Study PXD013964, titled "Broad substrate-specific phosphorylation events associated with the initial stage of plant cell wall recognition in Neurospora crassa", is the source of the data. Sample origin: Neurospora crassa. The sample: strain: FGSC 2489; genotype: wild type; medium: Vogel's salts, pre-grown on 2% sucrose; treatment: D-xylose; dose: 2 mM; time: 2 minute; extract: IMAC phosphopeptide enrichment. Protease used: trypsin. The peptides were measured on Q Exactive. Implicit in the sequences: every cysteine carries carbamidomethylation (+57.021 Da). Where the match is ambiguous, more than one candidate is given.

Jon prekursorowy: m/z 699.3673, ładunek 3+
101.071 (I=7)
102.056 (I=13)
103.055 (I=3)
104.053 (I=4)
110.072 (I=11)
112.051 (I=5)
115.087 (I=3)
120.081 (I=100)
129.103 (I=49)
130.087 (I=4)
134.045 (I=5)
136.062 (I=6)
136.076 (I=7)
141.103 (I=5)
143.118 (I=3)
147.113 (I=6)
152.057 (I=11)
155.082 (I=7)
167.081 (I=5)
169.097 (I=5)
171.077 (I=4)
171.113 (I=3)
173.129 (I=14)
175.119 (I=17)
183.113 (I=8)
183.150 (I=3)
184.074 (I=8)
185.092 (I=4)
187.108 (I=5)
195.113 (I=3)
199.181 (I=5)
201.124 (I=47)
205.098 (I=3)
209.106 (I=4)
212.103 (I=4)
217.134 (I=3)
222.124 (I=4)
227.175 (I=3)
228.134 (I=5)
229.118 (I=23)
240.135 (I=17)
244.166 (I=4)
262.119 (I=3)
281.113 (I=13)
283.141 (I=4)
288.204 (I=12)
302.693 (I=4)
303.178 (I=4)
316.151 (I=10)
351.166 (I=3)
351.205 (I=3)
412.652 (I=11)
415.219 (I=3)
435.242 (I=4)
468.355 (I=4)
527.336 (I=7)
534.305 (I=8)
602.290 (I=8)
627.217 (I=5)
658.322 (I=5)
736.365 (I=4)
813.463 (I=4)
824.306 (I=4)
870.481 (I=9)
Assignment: LNGGQPANFLDVGGGATPAAIR
ID confidence: highly likely
Modifications: none
Chemical formula: C91H146N28O29
Monoisotopic mass: 2095.0811 Da
Share of listed intensity explained: 32%
Cleavages seen: 6 of 21
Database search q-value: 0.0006
Measured neutral mass: 2095.080 Da
Residues whose order the peaks leave open: L1-N2, G3-V12, G14-T17, P18-A20
Assignments: 101.071 = imm(Q); 120.081 = imm(F); 175.119 = y1; 228.134 = b2; 240.135 = internal PAA; 283.141 = internal GQP; 288.204 = y2; 527.336 = y5; 658.322 = internal PANFLD; 813.463 = y9; 870.481 = y10